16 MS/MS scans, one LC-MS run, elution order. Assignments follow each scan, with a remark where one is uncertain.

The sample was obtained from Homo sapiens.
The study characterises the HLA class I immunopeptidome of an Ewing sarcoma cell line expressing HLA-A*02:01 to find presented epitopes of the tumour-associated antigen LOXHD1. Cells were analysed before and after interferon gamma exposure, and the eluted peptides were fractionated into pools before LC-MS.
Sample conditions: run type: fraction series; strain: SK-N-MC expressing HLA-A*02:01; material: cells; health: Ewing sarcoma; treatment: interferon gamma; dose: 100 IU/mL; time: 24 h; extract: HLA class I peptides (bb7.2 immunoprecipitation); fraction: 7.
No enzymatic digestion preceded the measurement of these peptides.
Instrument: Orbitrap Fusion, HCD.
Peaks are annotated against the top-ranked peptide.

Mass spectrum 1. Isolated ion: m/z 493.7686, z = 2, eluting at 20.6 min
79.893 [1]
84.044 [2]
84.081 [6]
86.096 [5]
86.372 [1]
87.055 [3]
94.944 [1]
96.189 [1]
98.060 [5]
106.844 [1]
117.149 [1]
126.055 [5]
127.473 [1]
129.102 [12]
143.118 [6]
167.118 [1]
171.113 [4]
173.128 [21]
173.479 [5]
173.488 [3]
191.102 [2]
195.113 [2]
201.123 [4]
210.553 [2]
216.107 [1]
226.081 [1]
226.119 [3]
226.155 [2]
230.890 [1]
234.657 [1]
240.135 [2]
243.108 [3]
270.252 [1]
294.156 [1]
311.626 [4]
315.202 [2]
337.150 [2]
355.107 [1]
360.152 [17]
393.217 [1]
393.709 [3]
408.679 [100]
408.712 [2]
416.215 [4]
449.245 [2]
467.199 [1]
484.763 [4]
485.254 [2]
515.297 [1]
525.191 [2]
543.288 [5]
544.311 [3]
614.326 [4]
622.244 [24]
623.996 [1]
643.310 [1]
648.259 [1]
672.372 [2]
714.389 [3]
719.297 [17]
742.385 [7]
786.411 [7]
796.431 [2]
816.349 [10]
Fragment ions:
ion	m/z
y2	191.10
y4	416.22
y5	544.31
y6	672.37
y7	786.41
y7++	393.71
b2	201.12
b7	796.43
b8++	449.25
a2	173.13
precursor-H2O++	484.76
precursor-NH3++	485.25
imm. Q-NH3	84.04
imm. K-NH3	84.08
imm. L/I	86.10
imm. N	87.06
Best candidate: SLNQKPQTA [95%]
Mass error: +3.4 ppm
Protein match: DnaJ homolog subfamily B member 12 (DNAJB12, Q9NXW2)
Protein's organism: Homo sapiens

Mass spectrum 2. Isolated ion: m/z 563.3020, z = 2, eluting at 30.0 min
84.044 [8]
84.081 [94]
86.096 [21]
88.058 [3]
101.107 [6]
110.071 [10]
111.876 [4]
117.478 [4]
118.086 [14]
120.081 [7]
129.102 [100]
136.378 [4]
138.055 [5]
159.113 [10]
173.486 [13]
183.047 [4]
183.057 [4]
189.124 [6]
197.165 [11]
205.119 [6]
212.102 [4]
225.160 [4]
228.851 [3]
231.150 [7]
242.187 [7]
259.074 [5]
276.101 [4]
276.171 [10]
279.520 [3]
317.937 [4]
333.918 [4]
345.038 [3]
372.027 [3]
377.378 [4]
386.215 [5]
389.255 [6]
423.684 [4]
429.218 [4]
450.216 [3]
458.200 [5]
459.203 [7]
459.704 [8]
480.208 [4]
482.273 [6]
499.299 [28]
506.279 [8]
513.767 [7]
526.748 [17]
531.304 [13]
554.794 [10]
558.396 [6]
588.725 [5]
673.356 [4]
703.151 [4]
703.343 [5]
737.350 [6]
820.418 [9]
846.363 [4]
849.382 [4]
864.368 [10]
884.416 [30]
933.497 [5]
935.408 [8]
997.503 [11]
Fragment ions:
ion	m/z
y1	118.09
y2	205.12
y4	480.21
y6	737.35
y7	884.42
y8	997.50
b2	242.19
b3	389.26
y6-CH4SO	673.36
y7-CH4SO	820.42
b2-NH3	225.16
a1	101.11
precursor-CH4SO++	531.30
precursor-NH3++	554.79
imm. E-H2O	84.04
imm. K-NH3	84.08
imm. L/I	86.10
imm. F	120.08
Best candidate: KIFKEM[Oxidation]QSV [95%]
Mass error: -0.5 ppm
Protein match: Uncharacterized protein C12orf60 (C12orf60, Q5U649)
Protein's organism: Homo sapiens

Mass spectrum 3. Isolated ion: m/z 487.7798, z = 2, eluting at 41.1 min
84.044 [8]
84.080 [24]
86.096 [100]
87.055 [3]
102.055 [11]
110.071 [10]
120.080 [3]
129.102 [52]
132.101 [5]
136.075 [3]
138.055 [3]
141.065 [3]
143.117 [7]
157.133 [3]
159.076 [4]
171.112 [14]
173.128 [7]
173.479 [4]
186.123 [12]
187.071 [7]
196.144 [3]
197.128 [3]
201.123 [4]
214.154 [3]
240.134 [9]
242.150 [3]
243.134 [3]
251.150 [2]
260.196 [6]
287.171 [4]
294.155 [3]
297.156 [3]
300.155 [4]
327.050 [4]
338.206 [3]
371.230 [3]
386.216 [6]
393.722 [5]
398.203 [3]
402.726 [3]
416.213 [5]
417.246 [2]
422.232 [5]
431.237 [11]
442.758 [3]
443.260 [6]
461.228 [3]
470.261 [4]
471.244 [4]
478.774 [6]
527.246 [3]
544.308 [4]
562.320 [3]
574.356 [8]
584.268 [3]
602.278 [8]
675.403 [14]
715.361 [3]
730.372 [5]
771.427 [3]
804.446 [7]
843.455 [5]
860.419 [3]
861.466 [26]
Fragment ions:
ion	m/z
y1	132.10
y2	260.20
y5	574.36
y6	675.40
y6++	338.21
y7	804.45
y7++	402.73
y8	861.47
y8++	431.24
b2	171.11
b3	300.16
b7	715.36
b8	843.46
b8++	422.23
y3-H2O	371.23
y7-H2O++	393.72
a2	143.12
precursor-H2O++	478.77
internal TG-H2O	141.07
internal TG	159.08
internal GK	186.12
internal GE	187.07
internal TGK	287.17
internal ETGK	416.21
internal GKEK	443.26
imm. E-H2O	84.04
imm. K-NH3	84.08
imm. L/I	86.10
imm. E	102.06
Best candidate: LGETGKEKL [95%]
Mass error: +0.7 ppm
Protein match: Small ribosomal subunit protein uS17 (RPS11, P62280)
Protein's organism: Homo sapiens

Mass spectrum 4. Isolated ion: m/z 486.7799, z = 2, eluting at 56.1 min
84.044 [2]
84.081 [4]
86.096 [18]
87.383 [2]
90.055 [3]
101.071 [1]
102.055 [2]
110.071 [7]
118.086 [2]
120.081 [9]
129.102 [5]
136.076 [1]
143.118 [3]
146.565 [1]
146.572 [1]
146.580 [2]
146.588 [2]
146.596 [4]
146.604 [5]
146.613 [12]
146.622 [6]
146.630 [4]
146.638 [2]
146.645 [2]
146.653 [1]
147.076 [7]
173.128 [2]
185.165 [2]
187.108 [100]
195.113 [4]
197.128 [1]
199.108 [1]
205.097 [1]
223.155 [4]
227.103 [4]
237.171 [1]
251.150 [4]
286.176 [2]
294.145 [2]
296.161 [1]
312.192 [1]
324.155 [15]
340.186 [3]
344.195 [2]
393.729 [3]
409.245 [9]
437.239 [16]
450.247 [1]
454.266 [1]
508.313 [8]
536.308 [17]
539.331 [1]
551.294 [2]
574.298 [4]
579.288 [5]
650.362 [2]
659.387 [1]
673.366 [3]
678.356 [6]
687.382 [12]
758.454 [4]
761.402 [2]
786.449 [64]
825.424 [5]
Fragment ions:
ion	m/z
y1	90.06
y2	187.11
y3	286.18
b2	251.15
b5	574.30
b6	687.38
b6++	344.20
b7	786.45
b7++	393.73
a2	223.16
a6	659.39
a7	758.45
internal PP	195.11
internal VP	197.13
internal PE-CO	199.11
internal PE	227.10
internal PPE	324.16
internal PEI	340.19
internal LPPE	437.24
internal PPEIV	536.31
imm. E-H2O	84.04
imm. L/I	86.10
imm. E	102.06
imm. H	110.07
Best candidate: HLPPEIVPA [85%]
Mass error: +1.3 ppm

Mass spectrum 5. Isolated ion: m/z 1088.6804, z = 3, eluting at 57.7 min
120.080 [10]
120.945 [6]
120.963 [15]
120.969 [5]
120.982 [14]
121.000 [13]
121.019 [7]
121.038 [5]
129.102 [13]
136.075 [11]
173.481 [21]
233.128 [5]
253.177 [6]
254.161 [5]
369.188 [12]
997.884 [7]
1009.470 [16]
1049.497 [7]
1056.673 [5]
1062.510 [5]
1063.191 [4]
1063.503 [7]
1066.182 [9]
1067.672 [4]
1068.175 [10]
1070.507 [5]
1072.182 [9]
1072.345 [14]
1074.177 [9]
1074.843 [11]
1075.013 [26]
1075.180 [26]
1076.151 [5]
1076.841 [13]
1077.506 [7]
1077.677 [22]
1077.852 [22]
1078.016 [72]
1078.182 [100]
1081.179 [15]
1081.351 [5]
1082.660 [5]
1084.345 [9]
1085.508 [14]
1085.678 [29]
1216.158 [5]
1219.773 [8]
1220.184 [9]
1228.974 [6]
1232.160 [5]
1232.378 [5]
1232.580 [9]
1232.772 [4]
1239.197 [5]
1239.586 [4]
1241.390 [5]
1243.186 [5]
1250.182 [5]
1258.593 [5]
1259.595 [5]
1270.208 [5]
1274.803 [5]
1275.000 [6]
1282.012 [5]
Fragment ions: -
Best candidate: unknown

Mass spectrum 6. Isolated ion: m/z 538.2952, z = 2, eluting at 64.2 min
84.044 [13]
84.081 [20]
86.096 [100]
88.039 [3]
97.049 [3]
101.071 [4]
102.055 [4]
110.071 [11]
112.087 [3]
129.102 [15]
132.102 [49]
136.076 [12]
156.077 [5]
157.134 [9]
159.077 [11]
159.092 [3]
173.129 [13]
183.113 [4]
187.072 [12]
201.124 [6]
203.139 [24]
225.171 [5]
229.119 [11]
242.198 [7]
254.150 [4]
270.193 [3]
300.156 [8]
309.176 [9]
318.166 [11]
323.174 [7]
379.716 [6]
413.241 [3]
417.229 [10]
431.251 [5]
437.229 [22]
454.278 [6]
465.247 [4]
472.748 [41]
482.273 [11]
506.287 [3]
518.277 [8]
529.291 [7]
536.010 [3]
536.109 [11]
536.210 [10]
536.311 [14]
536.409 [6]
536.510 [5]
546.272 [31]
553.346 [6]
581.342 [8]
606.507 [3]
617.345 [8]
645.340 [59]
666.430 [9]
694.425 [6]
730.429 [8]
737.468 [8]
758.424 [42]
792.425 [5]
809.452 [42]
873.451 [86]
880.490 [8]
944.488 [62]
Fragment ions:
ion	m/z
y1	132.10
y2	203.14
y3	318.17
y4	431.25
b2	270.19
b3	417.23
b4	546.27
b5	645.34
b5++	323.17
b6	758.42
b6++	379.72
b7	873.45
b7++	437.23
b8	944.49
b8++	472.75
y3-H2O	300.16
y4-H2O	413.24
b4-CH4SO	482.27
b5-CH4SO	581.34
b6-CH4SO	694.43
b7-CH4SO	809.45
b8-CH4SO	880.49
a2	242.20
a4	518.28
a5	617.35
a6	730.43
precursor-H2O++	529.29
internal DA-CO	159.08
internal DA	187.07
internal EV-CO	201.12
internal EV	229.12
imm. E-H2O	84.04
imm. L/I	86.10
imm. D	88.04
imm. E	102.06
imm. R-NH3	112.09
Best candidate: RIM[Oxidation]EVIDAI [98%]
Mass error: +1.4 ppm
Protein match: ATP-dependent 6-phosphofructokinase, liver type (PFKL, P17858)
Protein's organism: Homo sapiens

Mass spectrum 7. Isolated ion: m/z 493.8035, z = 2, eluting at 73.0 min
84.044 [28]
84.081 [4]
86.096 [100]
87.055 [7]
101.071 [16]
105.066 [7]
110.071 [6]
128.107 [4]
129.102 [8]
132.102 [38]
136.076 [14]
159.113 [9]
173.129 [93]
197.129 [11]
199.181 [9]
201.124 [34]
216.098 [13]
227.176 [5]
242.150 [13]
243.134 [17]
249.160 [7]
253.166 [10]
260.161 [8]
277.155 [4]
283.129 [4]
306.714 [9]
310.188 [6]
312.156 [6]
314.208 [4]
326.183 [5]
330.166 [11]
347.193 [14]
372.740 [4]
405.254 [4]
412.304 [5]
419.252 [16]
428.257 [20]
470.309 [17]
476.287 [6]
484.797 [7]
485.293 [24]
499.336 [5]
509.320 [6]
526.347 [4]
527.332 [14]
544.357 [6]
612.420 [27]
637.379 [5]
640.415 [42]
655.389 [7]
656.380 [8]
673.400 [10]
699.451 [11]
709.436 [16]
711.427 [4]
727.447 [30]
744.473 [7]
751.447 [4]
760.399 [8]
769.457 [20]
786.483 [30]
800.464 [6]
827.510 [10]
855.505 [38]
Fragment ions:
ion	m/z
y1	132.10
y2	260.16
y3	347.19
y6	673.40
y7	786.48
b2	201.12
b3	314.21
b4	470.31
b5	527.33
b6	640.42
b7	727.45
b8	855.51
b8++	428.26
y2-H2O	242.15
y2-NH3	243.13
y3-NH3	330.17
y6-H2O	655.39
y6-NH3	656.38
y7-NH3	769.46
b5-H2O	509.32
b7-H2O	709.44
b8-H2O++	419.25
a2	173.13
a5	499.34
a6	612.42
a7	699.45
a8	827.51
precursor-H2O++	484.80
precursor-NH3++	485.29
internal LL-CO	199.18
internal SQ	216.10
internal LL	227.18
imm. Q-NH3	84.04
imm. L/I	86.10
imm. Q	101.07
Best candidate: SLLRGLSQL [98%]
Mass error: +0.4 ppm
Protein match: Kelch-like protein 21 (KLHL21, Q9UJP4)
Protein's organism: Homo sapiens

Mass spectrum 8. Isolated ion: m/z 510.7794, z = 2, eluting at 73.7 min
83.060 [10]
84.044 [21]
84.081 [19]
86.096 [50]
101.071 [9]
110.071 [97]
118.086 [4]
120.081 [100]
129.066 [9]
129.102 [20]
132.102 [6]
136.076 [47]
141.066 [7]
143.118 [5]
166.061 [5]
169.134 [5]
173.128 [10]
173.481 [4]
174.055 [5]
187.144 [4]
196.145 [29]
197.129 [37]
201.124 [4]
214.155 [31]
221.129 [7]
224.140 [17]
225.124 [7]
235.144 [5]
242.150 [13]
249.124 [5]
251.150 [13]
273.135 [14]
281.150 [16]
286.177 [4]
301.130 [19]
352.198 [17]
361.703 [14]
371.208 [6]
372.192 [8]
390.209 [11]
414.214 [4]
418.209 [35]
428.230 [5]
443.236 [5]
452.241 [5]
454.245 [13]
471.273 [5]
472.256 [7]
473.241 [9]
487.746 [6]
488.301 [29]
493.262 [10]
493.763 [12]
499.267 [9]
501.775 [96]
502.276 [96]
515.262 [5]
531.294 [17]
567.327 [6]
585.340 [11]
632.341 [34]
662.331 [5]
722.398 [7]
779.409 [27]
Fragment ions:
ion	m/z
y1	118.09
y2	281.15
y3	418.21
y4	531.29
y5	632.34
y6	779.41
y6++	390.21
b2	242.15
b7++	452.24
b2-H2O	224.14
b2-NH3	225.12
b3-H2O	371.21
b3-NH3	372.19
b4-H2O	472.26
b4-NH3	473.24
b5-H2O	585.34
b6-H2O	722.40
b6-H2O++	361.70
b7-H2O++	443.24
a1	101.07
a2	214.16
precursor-H2O++	501.78
internal FT-CO	221.13
internal FT	249.12
internal IH	251.15
internal HY-CO	273.14
internal HY	301.13
internal TIH	352.20
internal IHY	414.21
internal FTIH	499.27
internal TIHY	515.26
imm. Q-NH3	84.04
imm. L/I	86.10
imm. H	110.07
imm. F	120.08
imm. Y	136.08
precursor-H2O++ 13C	502.28
Best candidate: QLFTIHYV [98%]
Mass error: +0.2 ppm
Protein match: D-glucuronyl C5-epimerase (GLCE, O94923)
Protein's organism: Homo sapiens

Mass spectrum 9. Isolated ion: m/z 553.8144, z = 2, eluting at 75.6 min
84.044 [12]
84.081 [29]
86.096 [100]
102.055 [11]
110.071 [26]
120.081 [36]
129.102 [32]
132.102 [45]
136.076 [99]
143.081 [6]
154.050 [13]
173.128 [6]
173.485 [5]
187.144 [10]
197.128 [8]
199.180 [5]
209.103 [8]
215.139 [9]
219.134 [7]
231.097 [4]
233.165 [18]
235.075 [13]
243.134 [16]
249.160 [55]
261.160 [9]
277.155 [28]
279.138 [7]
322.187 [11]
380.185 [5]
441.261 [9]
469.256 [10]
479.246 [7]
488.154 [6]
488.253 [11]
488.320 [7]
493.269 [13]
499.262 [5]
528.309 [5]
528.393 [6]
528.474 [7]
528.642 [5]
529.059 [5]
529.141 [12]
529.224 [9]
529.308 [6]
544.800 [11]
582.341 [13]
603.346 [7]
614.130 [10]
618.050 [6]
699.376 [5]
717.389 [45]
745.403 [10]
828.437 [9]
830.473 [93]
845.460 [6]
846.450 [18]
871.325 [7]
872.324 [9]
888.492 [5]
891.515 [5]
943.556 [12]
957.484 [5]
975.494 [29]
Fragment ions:
ion	m/z
y1	132.10
y2	219.13
y4	488.32
y5	603.35
y6	717.39
y7	830.47
y8	943.56
b2	277.16
b7	888.49
y6-H2O	699.38
a2	249.16
internal LNDR	499.26
imm. L/I	86.10
imm. Y	136.08
Best candidate: YLLNDRLSL [99%]
Mass error: +1.0 ppm
Protein match: Rotatin (RTTN, Q86VV8)
Protein's organism: Homo sapiens

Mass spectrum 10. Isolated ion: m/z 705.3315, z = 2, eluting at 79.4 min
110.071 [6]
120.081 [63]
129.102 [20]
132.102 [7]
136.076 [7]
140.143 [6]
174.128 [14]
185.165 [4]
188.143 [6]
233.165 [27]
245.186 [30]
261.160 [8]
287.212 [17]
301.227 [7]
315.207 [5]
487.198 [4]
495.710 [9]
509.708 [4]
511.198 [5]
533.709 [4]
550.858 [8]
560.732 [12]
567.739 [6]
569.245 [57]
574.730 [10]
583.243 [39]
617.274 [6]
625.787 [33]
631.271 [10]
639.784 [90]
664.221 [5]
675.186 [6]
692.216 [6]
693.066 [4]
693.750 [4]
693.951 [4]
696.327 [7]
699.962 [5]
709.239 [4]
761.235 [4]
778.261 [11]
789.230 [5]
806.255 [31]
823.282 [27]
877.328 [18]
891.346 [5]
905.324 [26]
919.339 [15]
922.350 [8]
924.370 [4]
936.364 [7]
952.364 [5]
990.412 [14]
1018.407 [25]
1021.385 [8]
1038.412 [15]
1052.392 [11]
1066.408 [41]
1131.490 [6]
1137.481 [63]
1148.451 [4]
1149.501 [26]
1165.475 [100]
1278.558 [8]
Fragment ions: -
Best candidate: no reliable match

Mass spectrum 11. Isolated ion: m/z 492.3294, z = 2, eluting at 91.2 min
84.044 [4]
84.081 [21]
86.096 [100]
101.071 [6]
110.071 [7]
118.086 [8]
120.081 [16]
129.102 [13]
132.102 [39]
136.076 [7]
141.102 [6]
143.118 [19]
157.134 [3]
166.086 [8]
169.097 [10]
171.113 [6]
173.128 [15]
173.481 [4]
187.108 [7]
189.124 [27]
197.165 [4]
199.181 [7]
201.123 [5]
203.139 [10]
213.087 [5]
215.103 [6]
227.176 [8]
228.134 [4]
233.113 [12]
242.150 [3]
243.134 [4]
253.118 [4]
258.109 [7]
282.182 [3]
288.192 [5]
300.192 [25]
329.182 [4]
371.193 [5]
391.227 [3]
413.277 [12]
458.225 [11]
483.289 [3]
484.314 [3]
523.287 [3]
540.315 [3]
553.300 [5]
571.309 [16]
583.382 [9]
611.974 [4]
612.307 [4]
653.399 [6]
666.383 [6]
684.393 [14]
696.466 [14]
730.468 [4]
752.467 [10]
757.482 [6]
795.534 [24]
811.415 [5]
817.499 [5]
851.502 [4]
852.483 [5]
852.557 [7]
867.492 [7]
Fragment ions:
ion	m/z
y1	132.10
y2	189.12
y3	288.19
b4	484.31
b5	583.38
b6	696.47
b7	795.53
b8	852.56
y2-H2O	171.11
imm. E-H2O	84.04
imm. K-NH3	84.08
imm. L/I	86.10
Best candidate: KLLEVLVGI [85%]; LSVLLGLVLG [10%]
More than one peptide fits the precursor and some of the fragments.
Mass error: +1.6 ppm
Protein match: Protein inturned (INTU, Q9ULD6)
Protein's organism: Homo sapiens

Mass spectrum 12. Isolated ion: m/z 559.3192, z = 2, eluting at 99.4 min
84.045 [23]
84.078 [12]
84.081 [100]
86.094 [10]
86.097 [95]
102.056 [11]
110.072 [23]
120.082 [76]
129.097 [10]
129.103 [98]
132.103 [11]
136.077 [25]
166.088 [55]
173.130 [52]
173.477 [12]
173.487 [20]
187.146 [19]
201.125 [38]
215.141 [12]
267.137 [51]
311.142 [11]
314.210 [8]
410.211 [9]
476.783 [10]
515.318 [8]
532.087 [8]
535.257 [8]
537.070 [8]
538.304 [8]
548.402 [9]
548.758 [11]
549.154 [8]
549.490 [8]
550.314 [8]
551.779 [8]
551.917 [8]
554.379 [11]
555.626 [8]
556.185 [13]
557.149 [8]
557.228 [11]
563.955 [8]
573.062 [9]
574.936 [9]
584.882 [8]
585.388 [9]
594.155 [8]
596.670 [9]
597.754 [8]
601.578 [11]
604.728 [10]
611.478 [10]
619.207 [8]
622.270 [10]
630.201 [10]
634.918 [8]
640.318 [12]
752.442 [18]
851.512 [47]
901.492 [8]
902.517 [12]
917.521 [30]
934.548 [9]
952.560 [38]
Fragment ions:
ion	m/z
y1	166.09
y2	267.14
y7	917.52
b2	201.13
b3	314.21
b6	752.44
b7	851.51
b8	952.56
b8++	476.78
b8-H2O	934.55
a2	173.13
precursor-H2O++	550.31
internal YF	311.14
internal YFV	410.21
internal KYFV	538.30
imm. K-NH3	84.08
imm. L/I	86.10
imm. F	120.08
imm. Y	136.08
Best candidate: SLLKYFVTF [80%]

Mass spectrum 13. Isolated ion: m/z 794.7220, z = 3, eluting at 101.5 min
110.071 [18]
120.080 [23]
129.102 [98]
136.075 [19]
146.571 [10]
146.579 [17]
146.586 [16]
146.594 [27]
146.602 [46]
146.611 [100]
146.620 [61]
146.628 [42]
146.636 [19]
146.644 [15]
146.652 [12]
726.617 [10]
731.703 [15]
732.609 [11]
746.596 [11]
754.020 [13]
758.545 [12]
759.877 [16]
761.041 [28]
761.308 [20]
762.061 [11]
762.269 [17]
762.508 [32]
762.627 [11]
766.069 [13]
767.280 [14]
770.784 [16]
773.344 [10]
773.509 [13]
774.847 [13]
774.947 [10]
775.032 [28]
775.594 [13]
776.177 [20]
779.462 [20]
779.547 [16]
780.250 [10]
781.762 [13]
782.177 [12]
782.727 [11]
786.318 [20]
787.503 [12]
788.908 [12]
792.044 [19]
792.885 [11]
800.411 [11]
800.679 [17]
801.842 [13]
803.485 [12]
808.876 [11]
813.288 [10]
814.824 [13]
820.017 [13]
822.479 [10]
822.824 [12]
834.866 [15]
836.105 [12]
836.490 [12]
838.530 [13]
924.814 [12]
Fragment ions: -
Best candidate: not identified

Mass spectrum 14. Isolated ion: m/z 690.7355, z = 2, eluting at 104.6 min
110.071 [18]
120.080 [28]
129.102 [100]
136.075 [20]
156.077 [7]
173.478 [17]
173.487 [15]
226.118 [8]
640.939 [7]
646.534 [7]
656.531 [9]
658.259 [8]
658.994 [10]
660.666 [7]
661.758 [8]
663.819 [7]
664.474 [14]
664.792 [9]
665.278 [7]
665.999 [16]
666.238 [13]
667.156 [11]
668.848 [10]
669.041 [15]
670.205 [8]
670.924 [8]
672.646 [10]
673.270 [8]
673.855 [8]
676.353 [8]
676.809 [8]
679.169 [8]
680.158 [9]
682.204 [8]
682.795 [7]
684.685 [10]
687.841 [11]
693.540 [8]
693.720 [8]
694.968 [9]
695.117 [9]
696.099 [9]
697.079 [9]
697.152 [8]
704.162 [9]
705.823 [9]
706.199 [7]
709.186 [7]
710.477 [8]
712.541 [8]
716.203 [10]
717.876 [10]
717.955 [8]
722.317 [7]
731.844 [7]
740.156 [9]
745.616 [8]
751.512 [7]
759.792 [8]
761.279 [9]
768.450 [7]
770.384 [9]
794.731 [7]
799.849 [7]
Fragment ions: -
Best candidate: unknown

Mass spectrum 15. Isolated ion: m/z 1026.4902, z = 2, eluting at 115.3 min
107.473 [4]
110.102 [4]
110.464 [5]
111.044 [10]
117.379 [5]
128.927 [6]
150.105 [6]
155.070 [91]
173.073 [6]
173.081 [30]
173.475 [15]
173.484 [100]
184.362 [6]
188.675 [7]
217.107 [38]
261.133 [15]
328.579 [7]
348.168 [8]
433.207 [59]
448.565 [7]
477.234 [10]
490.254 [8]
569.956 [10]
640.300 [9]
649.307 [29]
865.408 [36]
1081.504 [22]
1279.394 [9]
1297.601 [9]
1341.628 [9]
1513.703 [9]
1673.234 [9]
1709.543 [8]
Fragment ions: -
Best candidate: unidentified

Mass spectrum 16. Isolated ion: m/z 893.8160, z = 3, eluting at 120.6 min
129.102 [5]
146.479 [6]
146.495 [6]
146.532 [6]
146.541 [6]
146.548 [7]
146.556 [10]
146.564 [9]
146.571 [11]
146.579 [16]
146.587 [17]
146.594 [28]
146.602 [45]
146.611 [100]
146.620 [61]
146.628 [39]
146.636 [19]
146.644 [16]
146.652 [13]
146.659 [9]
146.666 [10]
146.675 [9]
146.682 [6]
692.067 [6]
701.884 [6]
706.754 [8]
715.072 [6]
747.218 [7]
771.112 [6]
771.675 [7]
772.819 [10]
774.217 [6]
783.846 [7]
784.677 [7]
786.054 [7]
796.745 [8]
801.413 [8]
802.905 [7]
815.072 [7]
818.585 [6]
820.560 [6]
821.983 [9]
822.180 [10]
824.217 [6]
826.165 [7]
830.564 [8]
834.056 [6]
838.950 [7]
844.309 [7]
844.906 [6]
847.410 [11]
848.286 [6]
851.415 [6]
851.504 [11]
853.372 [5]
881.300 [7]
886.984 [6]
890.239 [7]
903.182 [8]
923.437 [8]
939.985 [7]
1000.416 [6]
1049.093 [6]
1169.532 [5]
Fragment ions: -
Best candidate: no confident match